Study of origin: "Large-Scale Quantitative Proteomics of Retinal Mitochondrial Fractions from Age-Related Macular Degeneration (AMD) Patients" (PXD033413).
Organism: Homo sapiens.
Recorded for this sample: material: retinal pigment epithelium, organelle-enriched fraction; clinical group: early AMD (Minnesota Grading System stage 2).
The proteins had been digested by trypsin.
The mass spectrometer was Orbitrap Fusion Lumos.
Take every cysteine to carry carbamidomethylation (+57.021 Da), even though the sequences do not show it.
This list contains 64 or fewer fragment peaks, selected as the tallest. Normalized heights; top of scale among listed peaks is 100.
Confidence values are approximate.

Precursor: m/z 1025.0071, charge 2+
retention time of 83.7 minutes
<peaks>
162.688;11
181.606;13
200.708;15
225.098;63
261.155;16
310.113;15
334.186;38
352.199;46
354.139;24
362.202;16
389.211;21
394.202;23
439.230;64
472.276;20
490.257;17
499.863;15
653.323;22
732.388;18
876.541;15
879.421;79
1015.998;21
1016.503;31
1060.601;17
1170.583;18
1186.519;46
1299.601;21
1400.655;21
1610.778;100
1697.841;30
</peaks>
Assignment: ITHSPLTICFPEYTGANK
Confidence in the match: 99%
Precursor error: -2.0 ppm
Bonds covered: 10 of 17
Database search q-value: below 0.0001
Species: Homo sapiens
Order not fixed by the main ion series: I1-H3, P5-L6, C9-F10, P11-E12, G15-A16, N17-K18
Interpreted peaks:
m/z 225.098: internal HS
m/z 261.155: y2
m/z 334.186: b3-H2O
m/z 352.199: b3
m/z 389.211: y4
m/z 439.230: b4
m/z 490.257: y5
m/z 653.323: y6
m/z 879.421: y8
m/z 1015.998: p-H2O(2+)
m/z 1016.503: p-NH3(2+)
m/z 1170.583: b10
m/z 1186.519: y10
m/z 1299.601: y11
m/z 1400.655: y12
m/z 1610.778: y14
m/z 1697.841: y15